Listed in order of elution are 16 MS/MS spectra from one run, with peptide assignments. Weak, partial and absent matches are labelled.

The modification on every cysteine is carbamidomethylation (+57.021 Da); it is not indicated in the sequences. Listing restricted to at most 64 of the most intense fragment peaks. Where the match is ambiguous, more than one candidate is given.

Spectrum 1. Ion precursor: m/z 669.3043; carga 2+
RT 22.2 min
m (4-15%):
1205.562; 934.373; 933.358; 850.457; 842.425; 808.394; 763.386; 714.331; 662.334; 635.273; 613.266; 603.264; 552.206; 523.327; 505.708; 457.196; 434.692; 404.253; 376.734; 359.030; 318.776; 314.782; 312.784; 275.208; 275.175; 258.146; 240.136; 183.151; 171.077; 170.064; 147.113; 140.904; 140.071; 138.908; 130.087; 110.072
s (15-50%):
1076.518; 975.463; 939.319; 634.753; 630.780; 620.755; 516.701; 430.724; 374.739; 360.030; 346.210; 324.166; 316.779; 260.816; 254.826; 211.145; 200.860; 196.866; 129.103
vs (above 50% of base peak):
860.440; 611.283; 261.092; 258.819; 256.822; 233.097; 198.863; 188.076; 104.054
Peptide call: METDPTEEEKK isolated at M+1 - high
Modifications: none
Bonds covered: 9 of 10
Peak annotations: [(147.113, "y1"), (275.208, "y2"), (404.253, "y3"), (662.334, "y5"), (763.386, "y6"), (860.440, "y7"), (430.724, "y7²⁺"), (975.463, "y8"), (1076.518, "y9"), (1205.562, "y10"), (261.092, "b2"), (933.358, "b8"), (129.103, "y1-H2O"), (130.087, "y1-NH3"), (842.425, "y7-H2O"), (233.097, "a2"), (457.196, "PTEE internal"), (714.331, "PTEEEK internal"), (104.054, "imm(M)")]

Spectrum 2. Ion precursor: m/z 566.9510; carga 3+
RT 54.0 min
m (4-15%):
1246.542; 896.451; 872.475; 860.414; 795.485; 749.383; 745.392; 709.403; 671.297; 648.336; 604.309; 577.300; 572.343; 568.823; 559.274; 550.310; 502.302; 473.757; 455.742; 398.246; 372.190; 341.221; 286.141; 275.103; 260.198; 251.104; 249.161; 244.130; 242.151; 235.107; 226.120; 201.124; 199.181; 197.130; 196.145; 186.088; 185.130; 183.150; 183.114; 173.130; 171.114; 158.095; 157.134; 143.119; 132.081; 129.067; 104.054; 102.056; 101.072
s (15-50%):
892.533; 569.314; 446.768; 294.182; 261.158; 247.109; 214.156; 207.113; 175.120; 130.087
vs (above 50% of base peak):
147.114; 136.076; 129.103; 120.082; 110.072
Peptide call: KDYSANFYHSAGPLK isolated at M+1 - high
Modifications: none
Bonds covered: 7 of 14
Peak annotations: [(147.114, "y1"), (260.198, "y2"), (572.343, "y6"), (709.403, "y7"), (872.475, "y8"), (244.130, "b2"), (671.297, "b12²⁺"), (129.103, "y1-H2O"), (130.087, "y1-NH3"), (226.120, "b2-H2O"), (110.072, "imm(H)"), (120.082, "imm(F)"), (136.076, "imm(Y)")]

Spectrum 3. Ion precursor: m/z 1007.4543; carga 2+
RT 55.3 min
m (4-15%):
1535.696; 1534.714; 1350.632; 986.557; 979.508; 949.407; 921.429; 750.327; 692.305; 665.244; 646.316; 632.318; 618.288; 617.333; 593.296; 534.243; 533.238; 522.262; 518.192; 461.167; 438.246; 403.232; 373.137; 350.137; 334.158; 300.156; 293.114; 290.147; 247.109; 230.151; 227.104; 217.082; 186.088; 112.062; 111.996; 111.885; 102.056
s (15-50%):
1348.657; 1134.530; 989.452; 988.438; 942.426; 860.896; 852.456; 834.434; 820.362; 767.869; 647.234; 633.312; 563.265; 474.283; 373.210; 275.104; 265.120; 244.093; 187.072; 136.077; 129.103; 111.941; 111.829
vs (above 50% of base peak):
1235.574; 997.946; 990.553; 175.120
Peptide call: EYGEGELTKGEQECIDR isolated at M+1 - high
Modifications: only the fixed ones
Bonds covered: 14 of 16
Peak annotations: [(175.120, "y1"), (290.147, "y2"), (403.232, "y3"), (563.265, "y4"), (692.305, "y5"), (820.362, "y6"), (949.407, "y7"), (1134.530, "y9"), (1235.574, "y10"), (618.288, "y10²⁺"), (1348.657, "y11"), (1534.714, "y13"), (767.869, "y13²⁺"), (860.896, "y15²⁺"), (942.426, "y16²⁺"), (293.114, "b2"), (350.137, "b3"), (665.244, "b6"), (275.104, "b2-H2O"), (461.167, "b4-H2O"), (518.192, "b5-H2O"), (647.234, "b6-H2O"), (989.452, "b9-H2O"), (102.056, "a1"), (265.120, "a2"), (997.946, "parent-H2O²⁺"), (187.072, "GE internal"), (230.151, "TK internal"), (244.093, "GEG internal"), (300.156, "GEL internal"), (373.137, "GEGE internal"), (136.077, "imm(Y)")]

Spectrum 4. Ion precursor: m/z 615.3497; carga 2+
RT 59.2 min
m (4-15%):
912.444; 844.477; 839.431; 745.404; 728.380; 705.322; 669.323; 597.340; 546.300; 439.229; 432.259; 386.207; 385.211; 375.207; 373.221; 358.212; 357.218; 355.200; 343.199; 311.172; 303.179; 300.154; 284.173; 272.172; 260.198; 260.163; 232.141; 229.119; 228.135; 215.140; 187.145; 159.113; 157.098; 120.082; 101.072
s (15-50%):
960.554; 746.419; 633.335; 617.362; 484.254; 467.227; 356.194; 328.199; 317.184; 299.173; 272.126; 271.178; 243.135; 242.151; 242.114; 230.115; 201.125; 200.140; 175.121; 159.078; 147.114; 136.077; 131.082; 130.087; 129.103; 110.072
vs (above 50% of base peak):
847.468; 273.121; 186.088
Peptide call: VGDLVQGIYHK isolated at M+1 - medium
Peak annotations: [(147.114, "y1"), (284.173, "y2"), (745.404, "y6"), (844.477, "y7"), (157.098, "b2"), (272.126, "b3"), (385.211, "b4"), (130.087, "y1-NH3"), (728.380, "y6-NH3"), (129.103, "a2"), (357.218, "a4"), (101.072, "imm(Q)"), (110.072, "imm(H)"), (136.077, "imm(Y)")]

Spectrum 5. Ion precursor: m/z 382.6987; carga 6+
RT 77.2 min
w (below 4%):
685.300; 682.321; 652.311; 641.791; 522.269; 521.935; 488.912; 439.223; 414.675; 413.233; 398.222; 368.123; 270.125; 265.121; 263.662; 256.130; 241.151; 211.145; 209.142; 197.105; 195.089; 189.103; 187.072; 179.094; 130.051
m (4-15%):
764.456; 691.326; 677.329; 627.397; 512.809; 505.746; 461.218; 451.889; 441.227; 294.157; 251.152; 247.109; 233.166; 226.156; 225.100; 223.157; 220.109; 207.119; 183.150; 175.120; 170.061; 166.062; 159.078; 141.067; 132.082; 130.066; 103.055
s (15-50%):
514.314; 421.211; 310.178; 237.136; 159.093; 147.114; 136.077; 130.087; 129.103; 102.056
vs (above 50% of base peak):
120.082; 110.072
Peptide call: VHGFLDDHVHSHPLFIEYK isolated at M+1 - fairly high
Modifications: none
Bonds covered: 8 of 18
Peak annotations: [(147.114, "y1"), (310.178, "y2"), (439.223, "y3"), (237.136, "b2"), (294.157, "b3"), (441.227, "b4"), (461.218, "b8²⁺"), (691.326, "b12²⁺"), (129.103, "y1-H2O"), (130.087, "y1-NH3"), (421.211, "y3-H2O"), (398.222, "y6-NH3²⁺"), (682.321, "b12-H2O²⁺"), (209.142, "a2"), (413.233, "a4"), (183.150, "PL-CO internal"), (195.089, "HG internal"), (197.105, "HS-CO internal"), (211.145, "PL internal"), (225.100, "HS internal"), (368.123, "DDH internal"), (102.056, "imm(E)"), (110.072, "imm(H)"), (120.082, "imm(F)"), (136.077, "imm(Y)")]

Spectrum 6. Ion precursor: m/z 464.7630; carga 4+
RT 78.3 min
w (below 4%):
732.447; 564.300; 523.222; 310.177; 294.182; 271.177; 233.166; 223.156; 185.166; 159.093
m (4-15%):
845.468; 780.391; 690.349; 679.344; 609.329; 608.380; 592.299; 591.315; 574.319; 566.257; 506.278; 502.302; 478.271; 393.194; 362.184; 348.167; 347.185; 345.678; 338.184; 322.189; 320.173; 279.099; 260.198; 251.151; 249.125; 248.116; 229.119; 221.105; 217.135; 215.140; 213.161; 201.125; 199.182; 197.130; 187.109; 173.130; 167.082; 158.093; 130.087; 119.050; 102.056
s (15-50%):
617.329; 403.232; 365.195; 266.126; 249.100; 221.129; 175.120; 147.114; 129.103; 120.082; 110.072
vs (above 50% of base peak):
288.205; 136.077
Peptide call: SIHITGVSSKEDLDLIK isolated at M+1 - fairly high
Modifications: none
Bonds covered: 6 of 16
Peak annotations: [(147.114, "y1"), (260.198, "y2"), (845.468, "y7"), (574.319, "y10²⁺"), (201.125, "b2"), (338.184, "b3"), (129.103, "y1-H2O"), (130.087, "y1-NH3"), (320.173, "b3-H2O"), (217.135, "b4-H2O²⁺"), (173.130, "a2"), (102.056, "imm(E)"), (110.072, "imm(H)")]

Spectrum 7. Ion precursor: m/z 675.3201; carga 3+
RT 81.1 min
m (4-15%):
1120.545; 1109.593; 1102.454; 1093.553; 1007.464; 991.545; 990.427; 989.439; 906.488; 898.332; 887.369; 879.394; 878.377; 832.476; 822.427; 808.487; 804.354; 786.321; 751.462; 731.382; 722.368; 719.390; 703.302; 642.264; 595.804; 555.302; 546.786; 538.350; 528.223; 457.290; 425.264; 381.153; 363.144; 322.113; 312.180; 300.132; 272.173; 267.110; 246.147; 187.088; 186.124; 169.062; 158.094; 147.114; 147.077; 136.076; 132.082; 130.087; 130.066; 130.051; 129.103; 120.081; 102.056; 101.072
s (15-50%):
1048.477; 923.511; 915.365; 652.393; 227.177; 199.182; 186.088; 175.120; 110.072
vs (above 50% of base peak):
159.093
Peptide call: HENFNSGEWN[+0.9840]GVNLLHR - fairly high
Modifications: deamidation on N10
Precursor mass error: +4.4 ppm
Bonds covered: 14 of 16
Peak annotations: [(175.120, "y1"), (312.180, "y2"), (425.264, "y3"), (538.350, "y4"), (652.393, "y5"), (751.462, "y6"), (808.487, "y7"), (923.511, "y8"), (1109.593, "y9"), (555.302, "y9²⁺"), (267.110, "b2"), (381.153, "b3"), (528.223, "b4"), (642.264, "b5"), (786.321, "b7"), (915.365, "b8"), (158.094, "y1-NH3"), (906.488, "y8-NH3"), (546.786, "y9-NH3²⁺"), (363.144, "b3-H2O"), (898.332, "b8-NH3"), (887.369, "a8"), (199.182, "LL-CO internal"), (227.177, "LL internal"), (102.056, "imm(E)"), (110.072, "imm(H)"), (120.081, "imm(F)"), (159.093, "imm(W)")]

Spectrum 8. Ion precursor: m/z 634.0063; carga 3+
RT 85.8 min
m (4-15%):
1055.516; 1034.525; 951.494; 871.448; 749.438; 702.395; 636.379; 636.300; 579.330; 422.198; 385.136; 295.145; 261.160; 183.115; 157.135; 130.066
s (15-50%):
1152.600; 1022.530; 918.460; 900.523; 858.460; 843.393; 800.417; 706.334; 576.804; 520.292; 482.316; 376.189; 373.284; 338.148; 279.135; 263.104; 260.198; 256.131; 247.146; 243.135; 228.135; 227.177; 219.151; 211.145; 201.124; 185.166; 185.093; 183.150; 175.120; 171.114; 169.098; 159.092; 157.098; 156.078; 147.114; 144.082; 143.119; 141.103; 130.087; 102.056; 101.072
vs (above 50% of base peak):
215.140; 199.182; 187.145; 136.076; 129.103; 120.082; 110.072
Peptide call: VAEDGTILLEPEDIEKK isolated at M+1 - low
Peak annotations: [(147.114, "y1"), (858.460, "y7"), (800.417, "y14²⁺"), (171.114, "b2"), (129.103, "y1-H2O"), (130.087, "y1-NH3"), (143.119, "a2"), (102.056, "imm(E)")]

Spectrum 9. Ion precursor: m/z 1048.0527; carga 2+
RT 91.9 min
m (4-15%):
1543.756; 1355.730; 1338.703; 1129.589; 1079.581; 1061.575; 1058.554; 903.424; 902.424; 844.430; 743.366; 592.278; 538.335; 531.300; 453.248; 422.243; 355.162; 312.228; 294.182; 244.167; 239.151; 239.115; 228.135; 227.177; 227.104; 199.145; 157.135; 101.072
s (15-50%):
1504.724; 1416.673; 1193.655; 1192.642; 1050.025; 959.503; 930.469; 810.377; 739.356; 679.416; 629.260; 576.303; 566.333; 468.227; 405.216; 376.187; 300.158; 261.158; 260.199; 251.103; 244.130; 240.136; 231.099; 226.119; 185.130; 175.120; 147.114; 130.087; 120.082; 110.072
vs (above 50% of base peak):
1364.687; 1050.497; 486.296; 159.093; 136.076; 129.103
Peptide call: LLTTHLNNATLYYSIDNK isolated at M+1 - fairly high
Modifications: none
Bonds covered: 10 of 17
Peak annotations: [(147.114, "y1"), (261.158, "y2"), (376.187, "y3"), (576.303, "y5"), (739.356, "y6"), (902.424, "y7"), (227.177, "b2"), (566.333, "b5"), (679.416, "b6"), (1079.581, "b10"), (1355.730, "b12"), (129.103, "y1-H2O"), (130.087, "y1-NH3"), (244.130, "y2-NH3"), (1061.575, "b10-H2O"), (531.300, "b10-H2O²⁺"), (1338.703, "b12-NH3"), (538.335, "a5"), (453.248, "LTTH internal"), (110.072, "imm(H)"), (136.076, "imm(Y)"), (903.424, "y7+i")]

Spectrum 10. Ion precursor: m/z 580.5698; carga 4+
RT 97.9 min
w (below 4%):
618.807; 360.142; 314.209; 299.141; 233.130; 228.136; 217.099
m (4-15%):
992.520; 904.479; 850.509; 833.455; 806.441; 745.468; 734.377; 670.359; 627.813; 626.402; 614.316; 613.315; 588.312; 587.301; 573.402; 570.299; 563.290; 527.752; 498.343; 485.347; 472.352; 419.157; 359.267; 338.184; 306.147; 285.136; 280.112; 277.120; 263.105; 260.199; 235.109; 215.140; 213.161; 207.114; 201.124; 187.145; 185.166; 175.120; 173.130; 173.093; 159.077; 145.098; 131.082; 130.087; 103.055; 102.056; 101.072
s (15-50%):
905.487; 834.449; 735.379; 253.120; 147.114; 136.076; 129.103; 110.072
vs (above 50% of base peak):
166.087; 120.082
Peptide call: TVHFQKPSAEEITNYTLVLK isolated at M+1 - high
Modifications: none
Bonds covered: 11 of 19
Peak annotations: [(147.114, "y1"), (260.199, "y2"), (359.267, "y3"), (472.352, "y4"), (573.402, "y5"), (850.509, "y7"), (201.124, "b2"), (338.184, "b3"), (613.315, "b5"), (563.290, "b10²⁺"), (627.813, "b11²⁺"), (129.103, "y1-H2O"), (130.087, "y1-NH3"), (618.807, "b11-H2O²⁺"), (173.130, "a2"), (314.209, "TLV internal"), (101.072, "imm(Q)"), (102.056, "imm(E)"), (110.072, "imm(H)"), (120.082, "imm(F)"), (136.076, "imm(Y)"), (614.316, "b5+i")]

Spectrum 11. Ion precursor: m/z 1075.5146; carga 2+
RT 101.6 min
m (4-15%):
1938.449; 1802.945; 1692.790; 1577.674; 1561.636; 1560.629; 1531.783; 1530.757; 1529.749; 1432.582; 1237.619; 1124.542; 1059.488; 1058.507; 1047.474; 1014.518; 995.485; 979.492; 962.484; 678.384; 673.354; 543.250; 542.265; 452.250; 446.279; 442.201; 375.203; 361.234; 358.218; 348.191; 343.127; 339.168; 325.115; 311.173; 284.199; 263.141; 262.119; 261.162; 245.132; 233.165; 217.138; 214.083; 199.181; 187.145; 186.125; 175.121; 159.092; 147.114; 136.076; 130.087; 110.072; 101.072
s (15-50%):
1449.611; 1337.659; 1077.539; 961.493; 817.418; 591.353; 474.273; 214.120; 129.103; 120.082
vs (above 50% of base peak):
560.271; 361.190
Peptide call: VNFLVQN[+0.9840]GETMDQIPDNSK - fairly high
Modifications: deamidation on N7
Precursor mass error: +6.9 ppm
Bonds covered: 10 of 18
Peak annotations: [(147.114, "y1"), (348.191, "y3"), (560.271, "y5"), (673.354, "y6"), (1047.474, "y9"), (1449.611, "y13"), (1577.674, "y14"), (214.120, "b2"), (361.190, "b3"), (474.273, "b4"), (129.103, "y1-H2O"), (130.087, "y1-NH3"), (542.265, "y5-H2O"), (543.250, "y5-NH3"), (186.125, "a2"), (446.279, "a4"), (233.165, "FL-CO internal"), (261.162, "FL internal"), (262.119, "NF internal"), (375.203, "NFL internal"), (101.072, "imm(Q)"), (120.082, "imm(F)")]

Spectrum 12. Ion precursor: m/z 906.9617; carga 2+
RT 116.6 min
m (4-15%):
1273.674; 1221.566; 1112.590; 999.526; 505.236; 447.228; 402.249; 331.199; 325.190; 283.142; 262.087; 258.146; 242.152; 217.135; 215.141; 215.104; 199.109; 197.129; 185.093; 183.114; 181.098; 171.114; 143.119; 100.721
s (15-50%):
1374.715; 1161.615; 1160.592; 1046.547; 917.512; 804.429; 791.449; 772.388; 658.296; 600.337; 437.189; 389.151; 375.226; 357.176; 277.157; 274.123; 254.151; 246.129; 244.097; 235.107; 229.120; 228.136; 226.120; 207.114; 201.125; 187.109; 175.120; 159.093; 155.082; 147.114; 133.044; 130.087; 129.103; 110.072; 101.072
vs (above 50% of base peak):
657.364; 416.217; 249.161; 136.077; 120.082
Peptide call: IYCTLNEIFGPQVEK isolated at M+2 - high
Modifications: only the fixed ones
Bonds covered: 11 of 14
Peak annotations: [(147.114, "y1"), (375.226, "y3"), (600.337, "y5"), (657.364, "y6"), (804.429, "y7"), (917.512, "y8"), (1046.547, "y9"), (1160.592, "y10"), (1273.674, "y11"), (1374.715, "y12"), (277.157, "b2"), (437.189, "b3"), (129.103, "y1-H2O"), (130.087, "y1-NH3"), (258.146, "y2-H2O"), (249.161, "a2"), (283.142, "GPQ internal"), (325.190, "PQV internal"), (357.176, "LNE internal"), (447.228, "EIFG internal"), (101.072, "imm(Q)"), (120.082, "imm(F)"), (133.044, "imm(C(cam))"), (136.077, "imm(Y)")]

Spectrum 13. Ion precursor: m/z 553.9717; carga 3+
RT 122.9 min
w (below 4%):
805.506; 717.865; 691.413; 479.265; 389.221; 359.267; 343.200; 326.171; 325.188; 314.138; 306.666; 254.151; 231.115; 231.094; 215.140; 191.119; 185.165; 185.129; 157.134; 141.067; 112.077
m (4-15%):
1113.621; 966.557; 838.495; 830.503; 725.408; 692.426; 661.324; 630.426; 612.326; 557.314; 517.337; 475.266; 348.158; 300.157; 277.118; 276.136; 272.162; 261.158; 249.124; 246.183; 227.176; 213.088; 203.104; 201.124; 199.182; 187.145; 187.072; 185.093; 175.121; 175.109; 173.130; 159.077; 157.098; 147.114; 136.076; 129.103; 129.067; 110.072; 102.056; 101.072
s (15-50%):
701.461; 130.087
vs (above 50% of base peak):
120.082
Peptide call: TTETIFQLIHQATR isolated at M+1 - high
Modifications: none
Bonds covered: 8 of 13
Peak annotations: [(175.121, "y1"), (475.266, "y4"), (612.326, "y5"), (306.666, "y5²⁺"), (725.408, "y6"), (838.495, "y7"), (966.557, "y8"), (1113.621, "y9"), (557.314, "y9²⁺"), (203.104, "b2"), (185.093, "b2-H2O"), (314.138, "b3-H2O"), (175.109, "a2"), (389.221, "IFQ internal"), (101.072, "imm(Q)"), (102.056, "imm(E)"), (110.072, "imm(H)"), (120.082, "imm(F)")]

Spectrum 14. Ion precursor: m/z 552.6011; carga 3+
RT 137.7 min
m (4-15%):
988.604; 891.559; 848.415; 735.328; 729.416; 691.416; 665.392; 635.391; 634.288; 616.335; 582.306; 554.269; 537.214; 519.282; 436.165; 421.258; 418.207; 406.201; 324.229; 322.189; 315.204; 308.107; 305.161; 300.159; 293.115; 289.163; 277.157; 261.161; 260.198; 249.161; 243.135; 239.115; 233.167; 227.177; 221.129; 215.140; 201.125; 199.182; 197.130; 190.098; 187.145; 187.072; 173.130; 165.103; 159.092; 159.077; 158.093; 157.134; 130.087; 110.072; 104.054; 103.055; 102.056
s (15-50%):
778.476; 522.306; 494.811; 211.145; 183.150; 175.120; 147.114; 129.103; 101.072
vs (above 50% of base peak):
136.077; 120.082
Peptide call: FCQTFGDYLTVFR isolated at M+2 - high
Modifications: only the fixed ones
Bonds covered: 8 of 12
Peak annotations: [(175.120, "y1"), (322.189, "y2"), (421.258, "y3"), (522.306, "y4"), (635.391, "y5"), (308.107, "b2"), (436.165, "b3"), (537.214, "b4"), (158.093, "y1-NH3"), (305.161, "y2-NH3"), (101.072, "imm(Q)"), (120.082, "imm(F)"), (136.077, "imm(Y)")]

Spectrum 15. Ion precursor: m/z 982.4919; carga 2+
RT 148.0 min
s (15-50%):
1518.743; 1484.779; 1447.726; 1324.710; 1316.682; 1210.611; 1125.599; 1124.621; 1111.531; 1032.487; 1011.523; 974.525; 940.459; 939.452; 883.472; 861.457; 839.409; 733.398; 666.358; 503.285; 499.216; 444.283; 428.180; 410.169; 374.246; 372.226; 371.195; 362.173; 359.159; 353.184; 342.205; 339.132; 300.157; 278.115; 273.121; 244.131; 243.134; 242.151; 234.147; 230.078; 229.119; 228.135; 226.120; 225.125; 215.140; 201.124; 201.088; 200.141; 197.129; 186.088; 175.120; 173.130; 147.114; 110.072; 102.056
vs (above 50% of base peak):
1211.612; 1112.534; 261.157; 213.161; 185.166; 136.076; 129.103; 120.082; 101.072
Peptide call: QGSTAAMNDLLQMVELNK isolated at M+1 - high
Modifications: none
Bonds covered: 12 of 17
Peak annotations: [(147.114, "y1"), (261.157, "y2"), (374.246, "y3"), (503.285, "y4"), (733.398, "y6"), (861.457, "y7"), (974.525, "y8"), (1316.682, "y11"), (1447.726, "y12"), (1518.743, "y13"), (186.088, "b2"), (273.121, "b3"), (129.103, "y1-H2O"), (244.131, "y2-NH3"), (428.180, "b5-NH3"), (499.216, "b6-NH3"), (101.072, "a1"), (342.205, "DLL internal"), (102.056, "imm(E)")]

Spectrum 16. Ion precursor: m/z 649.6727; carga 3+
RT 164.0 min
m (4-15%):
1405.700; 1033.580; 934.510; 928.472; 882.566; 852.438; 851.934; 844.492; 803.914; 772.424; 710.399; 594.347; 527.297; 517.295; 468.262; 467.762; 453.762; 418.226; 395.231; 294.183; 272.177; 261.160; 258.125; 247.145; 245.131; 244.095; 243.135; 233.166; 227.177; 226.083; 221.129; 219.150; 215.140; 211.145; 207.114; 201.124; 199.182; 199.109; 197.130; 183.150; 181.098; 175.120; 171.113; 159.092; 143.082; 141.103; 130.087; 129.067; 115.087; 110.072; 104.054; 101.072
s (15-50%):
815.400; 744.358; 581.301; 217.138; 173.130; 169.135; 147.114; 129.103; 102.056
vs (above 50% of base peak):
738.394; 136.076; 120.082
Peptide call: IMPTVSILFSGEIDQFK, carrying a sodium ion in place of a proton (+21.982 Da) at an undetermined site - low
Peak annotations: [(147.114, "y1"), (294.183, "y2"), (1405.700, "y12"), (851.934, "y15²⁺"), (245.131, "b2"), (129.103, "y1-H2O"), (130.087, "y1-NH3"), (217.138, "a2"), (101.072, "imm(Q)"), (104.054, "imm(M)"), (120.082, "imm(F)"), (852.438, "y15²⁺+i")]

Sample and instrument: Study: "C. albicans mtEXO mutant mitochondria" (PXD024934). The sample was taken from Candida albicans. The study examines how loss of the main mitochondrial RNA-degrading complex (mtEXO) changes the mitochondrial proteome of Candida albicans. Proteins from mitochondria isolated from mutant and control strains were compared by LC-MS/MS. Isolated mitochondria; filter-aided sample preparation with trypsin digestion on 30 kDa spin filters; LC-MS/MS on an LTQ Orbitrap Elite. The sample: material: isolated mitochondria; extract: FASP trypsin digest. The protease used was trypsin. MS/MS on LTQ Orbitrap Elite, fragmentation by HCD.